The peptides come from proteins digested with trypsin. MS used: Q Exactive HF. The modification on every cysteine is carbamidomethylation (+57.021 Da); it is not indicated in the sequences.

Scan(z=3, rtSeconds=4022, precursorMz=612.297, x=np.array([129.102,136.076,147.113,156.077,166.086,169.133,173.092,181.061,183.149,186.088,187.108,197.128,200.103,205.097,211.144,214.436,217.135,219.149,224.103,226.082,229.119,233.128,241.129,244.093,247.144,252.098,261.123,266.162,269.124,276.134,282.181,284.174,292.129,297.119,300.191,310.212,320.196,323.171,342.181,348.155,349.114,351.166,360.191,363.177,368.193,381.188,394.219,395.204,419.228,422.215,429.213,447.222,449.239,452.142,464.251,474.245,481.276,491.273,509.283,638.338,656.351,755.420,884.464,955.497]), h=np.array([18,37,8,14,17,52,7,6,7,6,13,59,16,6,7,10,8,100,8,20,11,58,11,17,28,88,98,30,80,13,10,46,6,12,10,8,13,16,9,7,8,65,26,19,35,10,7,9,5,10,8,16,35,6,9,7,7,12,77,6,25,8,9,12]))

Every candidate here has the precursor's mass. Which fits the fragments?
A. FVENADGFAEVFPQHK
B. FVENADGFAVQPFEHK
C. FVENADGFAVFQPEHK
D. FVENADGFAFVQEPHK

A, peptide FVENADGFAEVFPQHK. The matched b and y ions number 8 for A, 5 for B, 5 for C and 5 for D.

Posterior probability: 99%
Fragment assignments:
y1-H2O: 129.102
y1: 147.113
a2: 219.149
ADG internal: 244.093
b2: 247.144
y2-H2O: 266.162
GFA internal: 276.134
y2: 284.174
FAE internal: 348.155
PQH internal: 363.177
y3-H2O: 394.219
y3-NH3: 395.204
FAEV internal: 447.222
y4-H2O: 491.273
y4: 509.283
y5: 656.351
y6: 755.420
y7: 884.464
y8: 955.497